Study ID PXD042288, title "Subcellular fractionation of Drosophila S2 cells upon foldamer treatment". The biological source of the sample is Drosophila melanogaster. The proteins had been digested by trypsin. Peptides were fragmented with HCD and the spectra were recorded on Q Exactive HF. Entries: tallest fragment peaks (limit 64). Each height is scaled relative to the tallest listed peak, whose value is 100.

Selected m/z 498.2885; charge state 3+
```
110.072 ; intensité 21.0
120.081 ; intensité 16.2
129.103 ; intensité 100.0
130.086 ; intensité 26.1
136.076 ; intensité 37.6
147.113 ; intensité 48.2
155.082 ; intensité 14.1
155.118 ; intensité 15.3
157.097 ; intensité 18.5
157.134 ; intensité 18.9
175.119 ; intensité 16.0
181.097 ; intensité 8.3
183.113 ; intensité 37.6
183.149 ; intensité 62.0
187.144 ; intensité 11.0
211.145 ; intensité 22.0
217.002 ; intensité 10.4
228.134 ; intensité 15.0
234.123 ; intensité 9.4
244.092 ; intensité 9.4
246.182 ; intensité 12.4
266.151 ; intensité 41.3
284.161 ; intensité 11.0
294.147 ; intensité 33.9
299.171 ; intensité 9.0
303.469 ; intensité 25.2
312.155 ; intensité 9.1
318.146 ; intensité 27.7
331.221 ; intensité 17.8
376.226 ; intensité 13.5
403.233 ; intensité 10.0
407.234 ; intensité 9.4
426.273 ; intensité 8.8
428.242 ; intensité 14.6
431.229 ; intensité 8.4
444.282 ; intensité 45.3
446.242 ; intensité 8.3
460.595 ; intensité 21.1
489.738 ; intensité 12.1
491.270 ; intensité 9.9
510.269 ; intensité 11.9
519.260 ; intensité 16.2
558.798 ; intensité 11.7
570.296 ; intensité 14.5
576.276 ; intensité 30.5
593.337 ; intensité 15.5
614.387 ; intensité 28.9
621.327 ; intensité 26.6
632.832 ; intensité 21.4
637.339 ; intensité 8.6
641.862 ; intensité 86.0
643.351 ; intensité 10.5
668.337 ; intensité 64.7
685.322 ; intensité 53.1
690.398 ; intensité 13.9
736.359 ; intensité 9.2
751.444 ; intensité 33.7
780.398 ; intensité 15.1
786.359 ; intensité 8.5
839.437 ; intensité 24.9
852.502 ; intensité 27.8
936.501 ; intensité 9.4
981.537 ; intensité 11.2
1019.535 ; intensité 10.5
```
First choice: LPPGYLTHGLPTVK
ID confidence: 99%
Mods: none | Calculated mass: 1491.8449 Da | Precursor mass error: -0.9 ppm | Bond coverage: 10 of 13 | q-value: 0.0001 | Measured neutral mass: 1491.844 Da
Assigned peaks: 129.103 y1-H2O, 641.862 y12²⁺, 183.149 a2, 147.113 y1, 444.282 y4, 136.076 imm Y, 751.444 y7, 614.387 y6, 852.502 y8, 318.146 PGY internal, 130.086 y1-NH3, 211.145 b2, 460.595 y13³⁺, 110.072 imm H, 593.337 y11²⁺, 428.242 y12³⁺, 376.226 y7²⁺, 246.182 y2, 510.269 b5-H2O, 936.501 b9, 426.273 y4-H2O, 431.229 PGYL internal